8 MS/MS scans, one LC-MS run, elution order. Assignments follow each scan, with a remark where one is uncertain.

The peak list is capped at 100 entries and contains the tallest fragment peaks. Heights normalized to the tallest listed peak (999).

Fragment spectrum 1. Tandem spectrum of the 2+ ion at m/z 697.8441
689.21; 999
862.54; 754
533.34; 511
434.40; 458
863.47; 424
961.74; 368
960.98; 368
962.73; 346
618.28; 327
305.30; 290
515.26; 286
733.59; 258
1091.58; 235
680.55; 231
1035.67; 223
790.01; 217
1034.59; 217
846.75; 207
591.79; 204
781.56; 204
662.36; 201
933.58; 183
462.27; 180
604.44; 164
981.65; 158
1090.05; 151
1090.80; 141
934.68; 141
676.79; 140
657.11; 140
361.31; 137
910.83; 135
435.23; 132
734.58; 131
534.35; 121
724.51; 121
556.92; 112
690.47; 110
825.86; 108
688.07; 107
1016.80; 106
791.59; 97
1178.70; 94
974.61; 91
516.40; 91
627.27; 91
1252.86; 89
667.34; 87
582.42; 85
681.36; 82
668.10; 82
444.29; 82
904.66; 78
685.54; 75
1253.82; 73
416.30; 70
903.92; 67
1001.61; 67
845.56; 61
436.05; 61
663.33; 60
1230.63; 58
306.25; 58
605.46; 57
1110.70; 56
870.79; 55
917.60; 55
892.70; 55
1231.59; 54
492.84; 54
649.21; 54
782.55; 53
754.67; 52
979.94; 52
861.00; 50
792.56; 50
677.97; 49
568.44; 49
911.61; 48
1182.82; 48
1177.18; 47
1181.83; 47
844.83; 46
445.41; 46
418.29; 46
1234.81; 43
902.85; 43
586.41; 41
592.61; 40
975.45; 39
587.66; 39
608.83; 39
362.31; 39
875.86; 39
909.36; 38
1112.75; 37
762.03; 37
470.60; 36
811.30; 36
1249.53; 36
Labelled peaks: y(3) 305.30; y(4) 434.40; y(6) 604.44; y(7) 733.59; y(8) 862.54; y(9) 933.58; y(10) 1034.59; y(12) 1252.86; b(3) 361.31; b(4) 462.27; b(6) 662.36; b(7) 791.59; b(9) 961.74; y(4)-18 416.30; y(6)-18 586.41; b(4)-18 444.29; b(12)-18 1230.63; b(5) or y(5) 533.34; p-18^2 689.21; b(3)+i 362.31; y(4)+i 435.23; y(6)+i 605.46; b(6)+i 663.33; y(7)+i 734.58; b(7)+i 792.56; y(8)+i 863.47; b(12)-18+i 1231.59; y(12)+i 1253.82
Best candidate: (carb)-VAFTAEEAVESAK, probability 90%
Chemical formula: C60H95N15O23; Theoretical neutral mass: 1393.6725 Da; Neutral mass: 1393.674 Da

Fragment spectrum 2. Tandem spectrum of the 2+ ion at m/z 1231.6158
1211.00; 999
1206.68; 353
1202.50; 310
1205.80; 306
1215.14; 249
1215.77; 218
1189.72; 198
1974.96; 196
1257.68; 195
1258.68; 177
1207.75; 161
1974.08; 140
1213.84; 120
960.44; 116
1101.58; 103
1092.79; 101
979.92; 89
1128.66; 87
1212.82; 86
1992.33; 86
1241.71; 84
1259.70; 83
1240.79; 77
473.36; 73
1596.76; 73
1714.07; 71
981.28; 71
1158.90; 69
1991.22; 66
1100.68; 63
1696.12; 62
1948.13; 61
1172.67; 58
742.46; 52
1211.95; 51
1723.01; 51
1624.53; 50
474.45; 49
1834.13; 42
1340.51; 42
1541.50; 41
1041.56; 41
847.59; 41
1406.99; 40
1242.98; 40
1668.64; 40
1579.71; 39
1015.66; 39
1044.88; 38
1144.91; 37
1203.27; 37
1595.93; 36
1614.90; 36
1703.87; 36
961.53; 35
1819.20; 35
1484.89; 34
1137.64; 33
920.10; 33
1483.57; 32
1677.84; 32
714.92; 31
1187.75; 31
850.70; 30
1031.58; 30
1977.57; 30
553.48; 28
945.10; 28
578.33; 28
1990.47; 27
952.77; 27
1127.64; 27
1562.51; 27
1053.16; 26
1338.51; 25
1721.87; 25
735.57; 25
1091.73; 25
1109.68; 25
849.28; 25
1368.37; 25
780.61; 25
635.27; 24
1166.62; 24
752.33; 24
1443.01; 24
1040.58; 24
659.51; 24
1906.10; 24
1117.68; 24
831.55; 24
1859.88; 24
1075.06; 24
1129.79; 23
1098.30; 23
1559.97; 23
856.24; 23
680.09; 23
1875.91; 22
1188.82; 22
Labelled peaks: y(4) 473.36; y(7) 850.70; y(10) 1205.80; y(16) 1834.13; b(7) 742.46; b(12) 1257.68; y(10)-18 1187.75; y(15)-17 1703.87; b(10)-17 1040.58; b(11)-17 1127.64; b(12)-17 1240.79; b(15)-17 1595.93; y(18)-18^2 or y(8) 979.92; b(12)+i 1258.68
Best candidate: (carb)-SAREAALSNNSIPEEVYDNLVK, probability 80%
Neutral mass: 2461.217 Da

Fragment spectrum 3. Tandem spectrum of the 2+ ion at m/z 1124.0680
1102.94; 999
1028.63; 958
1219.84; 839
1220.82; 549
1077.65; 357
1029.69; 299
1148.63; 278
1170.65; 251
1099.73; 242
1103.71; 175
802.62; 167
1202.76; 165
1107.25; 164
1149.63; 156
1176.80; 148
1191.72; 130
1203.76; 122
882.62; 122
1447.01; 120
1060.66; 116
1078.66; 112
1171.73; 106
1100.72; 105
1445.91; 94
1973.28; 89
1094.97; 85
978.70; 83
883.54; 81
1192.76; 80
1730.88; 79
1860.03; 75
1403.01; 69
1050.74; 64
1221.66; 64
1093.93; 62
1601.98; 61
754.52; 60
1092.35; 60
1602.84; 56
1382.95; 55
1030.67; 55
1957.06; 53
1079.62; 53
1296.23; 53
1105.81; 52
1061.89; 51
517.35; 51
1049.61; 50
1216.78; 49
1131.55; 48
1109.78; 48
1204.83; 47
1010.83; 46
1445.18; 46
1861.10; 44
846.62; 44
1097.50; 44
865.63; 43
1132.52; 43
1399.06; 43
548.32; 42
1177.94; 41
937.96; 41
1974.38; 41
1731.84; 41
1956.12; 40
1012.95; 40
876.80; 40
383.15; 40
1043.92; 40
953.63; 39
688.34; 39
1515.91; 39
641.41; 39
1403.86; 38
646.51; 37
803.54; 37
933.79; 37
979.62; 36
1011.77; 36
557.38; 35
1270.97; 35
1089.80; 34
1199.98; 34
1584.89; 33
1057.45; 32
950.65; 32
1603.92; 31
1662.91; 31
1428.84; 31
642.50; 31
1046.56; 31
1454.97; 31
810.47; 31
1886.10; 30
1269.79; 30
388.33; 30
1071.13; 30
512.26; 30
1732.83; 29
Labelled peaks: y(3) 388.33; y(4) 517.35; y(5) 646.51; y(7) 802.62; y(9) 1028.63; y(10) 1099.73; y(11) 1170.65; y(12) 1269.79; y(13) 1382.95; b(6) 865.63; b(7) 978.70; b(8) 1077.65; b(9) 1148.63; b(10) 1219.84; b(12) 1445.91; b(14) 1601.98; b(15) 1730.88; b(16) 1860.03; b(17) 1973.28; b(4)-17 557.38; b(5)-17 688.34; b(8)-17 1060.66; b(9)-17 1131.55; b(10)-17 1202.76; b(12)-17 1428.84; b(14)-17 1584.89; b(17)-17 1956.12; a(7) 950.65; a(8) 1049.61; a(10) 1191.72; y(7)+i 803.54; b(7)+i 979.62; y(9)+i 1029.69; b(8)+i 1078.66; y(10)+i 1100.72; b(9)-17+i 1132.52; b(9)+i 1149.63; y(11)+i 1171.73; b(10)-17+i 1203.76; b(10)+i 1220.82; b(14)+i 1602.84; b(15)+i 1731.84; b(16)+i 1861.10; b(17)-17+i 1957.06; b(17)+i 1974.38
Best candidate: (carb)-NIRFMC(cam)LVAAPEGVEELQK, probability 65%
Neutral mass: 2246.121 Da

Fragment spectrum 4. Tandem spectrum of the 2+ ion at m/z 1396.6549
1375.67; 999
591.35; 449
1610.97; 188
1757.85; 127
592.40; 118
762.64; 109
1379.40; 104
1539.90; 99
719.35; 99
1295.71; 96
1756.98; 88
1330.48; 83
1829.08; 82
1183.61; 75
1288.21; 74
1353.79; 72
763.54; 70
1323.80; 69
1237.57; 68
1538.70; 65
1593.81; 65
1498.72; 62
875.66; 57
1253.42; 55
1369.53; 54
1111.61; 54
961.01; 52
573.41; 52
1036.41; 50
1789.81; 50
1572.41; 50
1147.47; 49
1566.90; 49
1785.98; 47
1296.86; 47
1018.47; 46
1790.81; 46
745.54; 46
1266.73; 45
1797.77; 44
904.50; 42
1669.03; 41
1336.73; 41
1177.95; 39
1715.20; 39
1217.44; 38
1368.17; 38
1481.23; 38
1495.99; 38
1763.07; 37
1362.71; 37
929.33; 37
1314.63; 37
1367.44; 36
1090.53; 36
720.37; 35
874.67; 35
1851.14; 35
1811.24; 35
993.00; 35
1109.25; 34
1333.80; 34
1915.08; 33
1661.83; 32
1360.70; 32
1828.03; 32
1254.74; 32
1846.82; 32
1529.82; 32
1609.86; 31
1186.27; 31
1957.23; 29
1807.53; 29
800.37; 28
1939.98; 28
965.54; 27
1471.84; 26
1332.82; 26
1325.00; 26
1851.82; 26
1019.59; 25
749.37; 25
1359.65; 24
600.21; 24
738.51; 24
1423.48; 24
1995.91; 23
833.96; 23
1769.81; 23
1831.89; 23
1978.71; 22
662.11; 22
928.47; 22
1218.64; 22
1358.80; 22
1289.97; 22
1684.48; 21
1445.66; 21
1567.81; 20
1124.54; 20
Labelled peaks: y(6) 762.64; y(7) 875.66; y(10) 1295.71; y(13) 1609.86; y(14) 1756.98; y(15) 1828.03; b(7) 749.37; b(9) 965.54; b(10) 1036.41; b(11) 1183.61; b(12) 1254.74; b(13) 1369.53; b(16) 1789.81; y(6)-17 745.54; y(16)-17 1939.98; b(10)-18 1018.47; b(5) or y(5) 591.35; b(10)-18+i 1019.59; y(10)+i 1296.86; b(16)+i 1790.81
Best candidate: SMWEGASSEAFADQYEQLK(carb)PSFIK, probability 80%; else SMWEGASSEAFADQYEQLKPSFIK(carb), probability 5%
Neutral mass: 2791.295 Da

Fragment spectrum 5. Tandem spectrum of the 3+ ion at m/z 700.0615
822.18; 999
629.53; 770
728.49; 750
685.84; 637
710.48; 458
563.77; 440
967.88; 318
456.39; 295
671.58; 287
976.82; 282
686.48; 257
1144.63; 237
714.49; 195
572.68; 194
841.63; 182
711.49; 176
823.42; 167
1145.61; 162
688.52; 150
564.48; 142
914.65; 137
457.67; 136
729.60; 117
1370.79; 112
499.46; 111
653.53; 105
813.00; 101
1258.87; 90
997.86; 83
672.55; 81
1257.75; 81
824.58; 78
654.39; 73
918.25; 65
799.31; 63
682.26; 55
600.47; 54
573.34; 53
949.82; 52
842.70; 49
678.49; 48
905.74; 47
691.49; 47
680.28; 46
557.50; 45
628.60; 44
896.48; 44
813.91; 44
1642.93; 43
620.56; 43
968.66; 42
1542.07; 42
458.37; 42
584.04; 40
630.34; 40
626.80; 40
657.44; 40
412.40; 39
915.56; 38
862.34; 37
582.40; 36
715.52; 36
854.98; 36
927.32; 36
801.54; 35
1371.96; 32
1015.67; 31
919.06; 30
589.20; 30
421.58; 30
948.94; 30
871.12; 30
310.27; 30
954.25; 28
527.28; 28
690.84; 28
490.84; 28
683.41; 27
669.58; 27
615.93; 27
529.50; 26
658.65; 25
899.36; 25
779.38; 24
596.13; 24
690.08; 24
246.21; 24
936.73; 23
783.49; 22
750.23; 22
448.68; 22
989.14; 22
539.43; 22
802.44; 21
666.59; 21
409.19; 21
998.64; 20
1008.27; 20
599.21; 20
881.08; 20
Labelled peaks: y(4) 456.39; y(5) 557.50; y(6) 671.58; y(7) 728.49; y(8) 841.63; y(14)^2 750.23; b(4) 529.50; b(5) 600.47; b(7) 801.54; b(8) 914.65; b(9) 1015.67; b(10) 1144.63; b(10)^2 572.68; b(11) 1257.75; b(11)^2 629.53; b(12) 1370.79; b(12)^2 685.84; b(15) 1642.93; b(15)^2 822.18; b(18)^2 976.82; y(5)-18 539.43; y(6)-18 653.53; y(7)-18 710.48; b(5)-18 582.40; b(7)-18 783.49; b(9)-18^2 499.46; b(10)-18^2 563.77; b(15)-18^2 813.00; b(18)-18^2 967.88; b(6) or b(13)^2 714.49; y(6)+i 672.55; y(7)+i 729.60; b(7)+i 802.44; y(8)+i 842.70; b(8)+i 915.56; b(10)+i 1145.61; b(12)+i 1371.96
Best candidate: (carb)-MVRVANSITELIGNTPIVK, probability 85%
Chemical formula: C91H160N26O28S; Theoretical neutral mass: 2097.1616 Da; Neutral mass: 2097.163 Da

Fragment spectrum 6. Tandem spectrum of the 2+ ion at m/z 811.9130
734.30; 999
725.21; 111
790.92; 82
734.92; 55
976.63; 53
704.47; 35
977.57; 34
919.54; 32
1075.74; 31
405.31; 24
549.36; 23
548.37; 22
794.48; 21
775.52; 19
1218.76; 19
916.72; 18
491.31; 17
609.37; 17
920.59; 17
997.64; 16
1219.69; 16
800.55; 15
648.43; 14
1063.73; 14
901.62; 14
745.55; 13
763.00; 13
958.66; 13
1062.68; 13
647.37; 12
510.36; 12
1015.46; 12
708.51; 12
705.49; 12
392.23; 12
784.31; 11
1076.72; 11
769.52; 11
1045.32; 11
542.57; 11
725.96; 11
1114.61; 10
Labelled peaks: y(4) 405.31; y(11) 976.63; y(12) 1075.74; y(15)^2 734.30; b(4) 548.37; y(15)-18^2 725.21; y(11)+i 977.57; y(12)+i 1076.72
Best candidate: (carb)-IPFFVGGSADLAGSNK, probability 40%
Neutral mass: 1621.811 Da

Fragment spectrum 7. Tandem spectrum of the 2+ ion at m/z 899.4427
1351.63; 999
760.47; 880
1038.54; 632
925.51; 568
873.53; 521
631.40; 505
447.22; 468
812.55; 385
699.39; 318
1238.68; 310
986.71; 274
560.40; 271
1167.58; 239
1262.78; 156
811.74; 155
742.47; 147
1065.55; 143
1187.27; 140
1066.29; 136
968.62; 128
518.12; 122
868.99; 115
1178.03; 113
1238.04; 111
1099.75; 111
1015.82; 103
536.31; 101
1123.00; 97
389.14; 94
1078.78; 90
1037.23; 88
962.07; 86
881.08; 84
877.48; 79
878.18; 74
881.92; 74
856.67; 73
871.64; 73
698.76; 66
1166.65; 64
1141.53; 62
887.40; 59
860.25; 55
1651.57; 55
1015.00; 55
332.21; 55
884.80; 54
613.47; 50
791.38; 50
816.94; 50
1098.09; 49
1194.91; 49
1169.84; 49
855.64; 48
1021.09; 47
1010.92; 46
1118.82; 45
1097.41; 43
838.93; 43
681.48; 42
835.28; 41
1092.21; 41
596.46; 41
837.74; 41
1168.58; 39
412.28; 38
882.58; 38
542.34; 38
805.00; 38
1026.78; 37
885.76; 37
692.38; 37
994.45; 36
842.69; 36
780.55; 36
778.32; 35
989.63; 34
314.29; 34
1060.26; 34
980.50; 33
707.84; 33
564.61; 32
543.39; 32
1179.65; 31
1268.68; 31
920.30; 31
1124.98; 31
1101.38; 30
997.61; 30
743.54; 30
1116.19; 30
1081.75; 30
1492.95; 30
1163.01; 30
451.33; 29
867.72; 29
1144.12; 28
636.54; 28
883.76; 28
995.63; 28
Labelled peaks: y(3) 332.21; y(4) 447.22; y(5) 560.40; y(6) 631.40; y(7) 760.47; y(8) 873.53; y(9) 986.71; y(10) 1099.75; y(11) 1262.78; y(13) 1492.95; b(4) 536.31; b(5) 699.39; b(7) 925.51; b(8) 1038.54; b(9) 1167.58; b(10) 1238.68; b(11) 1351.63; y(3)-18 314.29; y(5)-18 542.34; y(6)-18 613.47; y(7)-18 742.47; y(9)-18 968.62; y(10)-18 1081.75; b(3)-18 389.14; b(4)-18 518.12; y(14)^2 or b(6) 812.55; b(9)+i 1168.58
Best candidate: (carb)-MMTEYLLLEAIDQGK, probability 90%
Chemical formula: C78H128N18O26S2; Theoretical neutral mass: 1796.8689 Da; Neutral mass: 1796.871 Da

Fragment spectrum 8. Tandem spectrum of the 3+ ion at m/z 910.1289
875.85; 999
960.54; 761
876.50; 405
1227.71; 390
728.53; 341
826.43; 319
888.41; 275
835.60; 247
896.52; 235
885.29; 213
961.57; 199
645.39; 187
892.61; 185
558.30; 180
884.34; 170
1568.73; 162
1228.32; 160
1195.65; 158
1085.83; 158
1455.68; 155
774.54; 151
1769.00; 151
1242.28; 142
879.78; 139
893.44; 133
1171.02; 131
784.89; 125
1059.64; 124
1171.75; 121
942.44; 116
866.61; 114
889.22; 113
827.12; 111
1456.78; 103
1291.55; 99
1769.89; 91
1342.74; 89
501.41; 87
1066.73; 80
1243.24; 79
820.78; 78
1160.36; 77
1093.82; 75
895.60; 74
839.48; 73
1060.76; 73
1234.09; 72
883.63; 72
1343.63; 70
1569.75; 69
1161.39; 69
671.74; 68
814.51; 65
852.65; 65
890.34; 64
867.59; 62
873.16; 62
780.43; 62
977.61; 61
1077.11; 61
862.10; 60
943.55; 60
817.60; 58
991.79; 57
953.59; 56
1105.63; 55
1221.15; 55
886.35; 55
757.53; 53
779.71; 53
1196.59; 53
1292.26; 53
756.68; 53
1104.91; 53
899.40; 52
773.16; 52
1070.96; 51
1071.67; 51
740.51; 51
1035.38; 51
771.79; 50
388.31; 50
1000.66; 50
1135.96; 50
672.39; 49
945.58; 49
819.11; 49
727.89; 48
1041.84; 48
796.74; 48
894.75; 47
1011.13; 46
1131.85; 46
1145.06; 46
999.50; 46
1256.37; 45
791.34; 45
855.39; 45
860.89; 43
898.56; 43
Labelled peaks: y(5) 501.41; y(6) 558.30; y(7) 645.39; y(8) 774.54; y(10) 960.54; y(11) 1059.64; y(17)^2 888.41; b(8) 953.59; b(10) 1195.65; b(11) 1342.74; b(12) 1455.68; b(12)^2 728.53; b(13) 1568.73; b(13)^2 784.89; b(14)^2 835.60; b(15) 1769.00; b(15)^2 885.29; b(19)^2 1085.83; b(21)^2 1171.02; b(22)^2 1227.71; b(23)^2 1256.37; b(24)^2 1291.55; y(8)-17 757.53; y(10)-18 942.44; y(17)-18^2 879.78; b(14)-18^2 826.43; b(15)-18^2 875.85; y(10)+i 961.57; y(11)+i 1060.76; b(10)+i 1196.59; b(11)+i 1343.63; b(12)+i 1456.78; b(13)+i 1569.75; b(15)+i 1769.89
Best candidate: (carb)-EENIEHGTIEFIITVGEESGLIGAK, probability 40%
Neutral mass: 2727.365 Da

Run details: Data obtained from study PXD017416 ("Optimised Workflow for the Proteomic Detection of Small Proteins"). Species sampled: Bacillus subtilis subsp. subtilis str. 168. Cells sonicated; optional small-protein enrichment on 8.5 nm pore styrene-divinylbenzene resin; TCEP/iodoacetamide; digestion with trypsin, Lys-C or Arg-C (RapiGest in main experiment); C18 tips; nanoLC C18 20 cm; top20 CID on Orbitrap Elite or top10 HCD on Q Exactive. Experimental condition: strain: 168 trp+; material: cells; extract: Lys-C digest; method: LTQ Orbitrap Elite, CID. Digested with trypsin. Fragment ions were generated by CID. Expect fragment mass errors of up to 0.5 m/z.